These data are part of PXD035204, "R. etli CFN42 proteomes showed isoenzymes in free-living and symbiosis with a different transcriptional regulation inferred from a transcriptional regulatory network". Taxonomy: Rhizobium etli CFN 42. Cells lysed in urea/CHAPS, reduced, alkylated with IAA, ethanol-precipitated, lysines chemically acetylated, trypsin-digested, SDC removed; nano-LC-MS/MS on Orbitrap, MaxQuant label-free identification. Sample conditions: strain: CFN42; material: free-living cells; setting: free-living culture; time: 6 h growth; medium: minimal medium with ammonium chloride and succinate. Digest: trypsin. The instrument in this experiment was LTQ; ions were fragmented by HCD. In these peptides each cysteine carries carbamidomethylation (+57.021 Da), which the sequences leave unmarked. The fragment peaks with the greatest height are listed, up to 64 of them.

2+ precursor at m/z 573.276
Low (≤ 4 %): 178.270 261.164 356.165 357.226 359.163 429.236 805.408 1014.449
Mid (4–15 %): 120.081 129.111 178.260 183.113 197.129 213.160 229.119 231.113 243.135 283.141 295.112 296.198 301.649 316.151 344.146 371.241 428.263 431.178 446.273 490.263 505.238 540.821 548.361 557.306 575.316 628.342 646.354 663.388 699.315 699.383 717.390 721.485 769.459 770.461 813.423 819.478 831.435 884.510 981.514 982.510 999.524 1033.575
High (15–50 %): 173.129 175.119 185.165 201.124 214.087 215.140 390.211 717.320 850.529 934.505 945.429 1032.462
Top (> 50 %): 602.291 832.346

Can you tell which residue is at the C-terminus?
Arginine (R).

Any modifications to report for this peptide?
None to report.

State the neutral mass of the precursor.
Result 1144.537 Da; calc: (m/z − 1.00728) × 2.

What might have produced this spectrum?
LSLDDPDSGAR (0.99)

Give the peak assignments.
173.129 a2 | 175.119 y1 | 183.113 b2-H2O | 201.124 b2 | 229.119 int. LD | 296.198 b3-H2O | 301.649 y6++ | 316.151 int. SLD | 344.146 int. LDD | 359.163 y7++ | 390.211 y4 | 429.236 b4 | 431.178 int. SLDD | 505.238 y5 | 602.291 y6 | 699.315 y7-H2O | 717.320 y7 | 832.346 y8 | 945.429 y9 | 1014.449 y10-H2O | 1032.462 y10